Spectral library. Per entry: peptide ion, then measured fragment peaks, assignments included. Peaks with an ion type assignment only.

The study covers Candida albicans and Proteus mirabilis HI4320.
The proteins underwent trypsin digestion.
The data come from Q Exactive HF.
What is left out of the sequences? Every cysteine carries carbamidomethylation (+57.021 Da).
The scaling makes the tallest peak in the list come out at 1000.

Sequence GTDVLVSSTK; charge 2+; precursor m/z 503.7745
248.16=1000 [y2]
422.22=983 [y4]
141.07=936 [b2-18]
256.09=914 [b3-18]
521.29=711 [y5]
187.11=695 [internal-VS]
634.38=661 [y6]
147.11=592 [y1]
129.10=554 [y1-18]
274.10=399 [b3]
335.19=389 [y3]
130.09=328 [y1-17]
131.08=313 [a2]
215.10=308 [internal-DV]
213.16=291 [internal-VL]
185.16=253 [internal-VL-28]
159.08=241 [b2]
328.19=228 [internal-DVL]
230.15=223 [y2-18]
848.47=190 [y8]
733.45=170 [y7]
199.07=115 [internal-TD-18]
404.22=104 [y4-18]
217.08=95 [internal-TD]
ID confidence: confident, 99%